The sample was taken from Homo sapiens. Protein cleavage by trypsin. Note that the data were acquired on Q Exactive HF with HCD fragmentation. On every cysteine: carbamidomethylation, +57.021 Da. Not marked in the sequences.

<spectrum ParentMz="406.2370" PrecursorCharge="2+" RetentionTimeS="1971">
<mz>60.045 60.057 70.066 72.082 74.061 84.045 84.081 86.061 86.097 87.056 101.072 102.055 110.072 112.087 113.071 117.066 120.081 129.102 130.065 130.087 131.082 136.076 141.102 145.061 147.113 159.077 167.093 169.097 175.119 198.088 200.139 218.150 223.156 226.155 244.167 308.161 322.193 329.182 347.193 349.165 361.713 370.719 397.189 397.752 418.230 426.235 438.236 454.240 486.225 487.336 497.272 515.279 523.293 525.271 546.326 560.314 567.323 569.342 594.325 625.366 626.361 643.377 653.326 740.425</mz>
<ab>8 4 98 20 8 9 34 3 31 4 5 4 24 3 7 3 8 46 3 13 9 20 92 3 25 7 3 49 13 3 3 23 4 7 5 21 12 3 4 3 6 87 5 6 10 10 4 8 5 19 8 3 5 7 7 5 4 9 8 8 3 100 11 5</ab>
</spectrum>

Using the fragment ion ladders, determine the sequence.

The neutral mass of the precursor (m/z 406.2370, 2+) is 810.459 Da.

y ladder, starting at 19.018 for water plus a proton, read from the C-terminus:
y1 147.113: +128.095 = K
y2 218.150: +71.037 = A
y3 347.193: +129.043 = E
y4 418.230: +71.037 = A
y5 546.326: +128.096 = K
y6 643.377: +97.051 = P
y7 740.425: +97.048 = P
Step from the last y ion to MH+: 71.04 = A

Stepping through the b ions from the N-terminus, beginning from a proton (1.007):
b2 169.097: +168.090 = a gap that may be A + P (this step gives no order)
b? 594.325: +425.228 = an unassigned stretch
Step from the final b ion to the whole peptide (MH+ - H2O): 199.13 = a gap that may be A + K (this step gives no order)

The peptide comes out as APPKAEAK, calculated mass 810.460 Da.

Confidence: confident
Ion assignments: 70.066 (Imm-P) | 84.045 (Imm-E-H2O) | 84.081 (Imm-K-NH3) | 102.055 (Imm-E) | 129.102 (y_1-H2O) | 130.087 (y_1-NH3) | 141.102 (a_2) | 147.113 (y_1) | 169.097 (b_2) | 200.139 (y_2-H2O) | 218.150 (y_2) | 226.155 (int PK) | 322.193 (y_6 2+) | 329.182 (y_3-H2O) | 347.193 (y_3) | 361.713 (y_7-H2O 2+) | 370.719 (y_7 2+) | 418.230 (y_4) | 426.235 (int PKAE) | 497.272 (int PKAEA) | 546.326 (y_5) | 594.325 (b_6) | 625.366 (y_6-H2O) | 643.377 (y_6) | 740.425 (y_7)